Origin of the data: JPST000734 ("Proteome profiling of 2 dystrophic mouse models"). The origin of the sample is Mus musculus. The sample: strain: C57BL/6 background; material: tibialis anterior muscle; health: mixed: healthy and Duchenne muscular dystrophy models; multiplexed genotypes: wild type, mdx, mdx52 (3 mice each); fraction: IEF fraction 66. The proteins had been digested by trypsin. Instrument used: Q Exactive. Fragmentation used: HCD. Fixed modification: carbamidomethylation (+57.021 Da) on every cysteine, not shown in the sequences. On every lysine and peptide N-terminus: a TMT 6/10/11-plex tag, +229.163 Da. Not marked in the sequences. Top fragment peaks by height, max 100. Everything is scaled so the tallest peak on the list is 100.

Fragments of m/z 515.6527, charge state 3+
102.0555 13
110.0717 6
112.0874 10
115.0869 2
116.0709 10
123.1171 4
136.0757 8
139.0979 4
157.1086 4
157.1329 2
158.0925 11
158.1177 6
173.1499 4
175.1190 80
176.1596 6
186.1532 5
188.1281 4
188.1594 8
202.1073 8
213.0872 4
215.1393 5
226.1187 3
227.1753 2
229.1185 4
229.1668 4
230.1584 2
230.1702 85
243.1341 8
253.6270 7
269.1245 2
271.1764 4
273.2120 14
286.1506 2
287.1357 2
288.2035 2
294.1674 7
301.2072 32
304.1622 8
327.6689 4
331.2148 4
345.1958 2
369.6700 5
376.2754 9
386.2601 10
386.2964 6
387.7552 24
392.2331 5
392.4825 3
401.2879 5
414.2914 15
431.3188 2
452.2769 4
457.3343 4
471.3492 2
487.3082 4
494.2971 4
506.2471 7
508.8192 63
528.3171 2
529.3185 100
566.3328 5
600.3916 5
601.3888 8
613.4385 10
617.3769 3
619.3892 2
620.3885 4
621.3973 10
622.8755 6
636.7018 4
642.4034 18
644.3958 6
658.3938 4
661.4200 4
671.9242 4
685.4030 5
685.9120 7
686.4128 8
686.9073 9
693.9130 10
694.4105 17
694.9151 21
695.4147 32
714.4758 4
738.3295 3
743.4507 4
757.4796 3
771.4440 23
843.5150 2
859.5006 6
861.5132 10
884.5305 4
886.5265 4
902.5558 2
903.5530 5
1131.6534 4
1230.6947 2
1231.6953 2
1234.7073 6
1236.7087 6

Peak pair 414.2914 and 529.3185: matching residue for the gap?
The separation is 115.0271, consistent with aspartate (D) at residue mass 115.0269.

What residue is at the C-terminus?
Arginine [R].

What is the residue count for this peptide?
9 residues long.

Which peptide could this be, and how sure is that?
AIDLEIKER (0.99)

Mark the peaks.
175.1190 → y1
304.1622 → y2
661.4200 → y3
331.2148 → y3++
387.7552 → y4++
903.5530 → y5
452.2769 → y5++
508.8192 → y6++
1131.6534 → y7
566.3328 → y7++
622.8755 → y8++
301.2072 → b1
414.2914 → b2
529.3185 → b3
642.4034 → b4
771.4440 → b5
884.5305 → b6
621.3973 → b7++
685.9120 → b8++
157.1086 → y1-H2O
158.0925 → y1-NH3
286.1506 → y2-H2O
287.1357 → y2-NH3
644.3958 → y3-NH3
757.4796 → y4-NH3
886.5265 → y5-NH3
273.2120 → a1
386.2964 → a2
743.4507 → a5
215.1393 → int LE-CO
229.1185 → int ID
243.1341 → int LE
471.3492 → int IK
487.3082 → int KE
600.3916 → int EIK
102.0555 → imm E
112.0874 → imm R-NH3
230.1702 → tag ion
686.4128 → b8++ isotope

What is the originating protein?
Nexilin (Nexn, Q7TPW1), residues 407 to 415.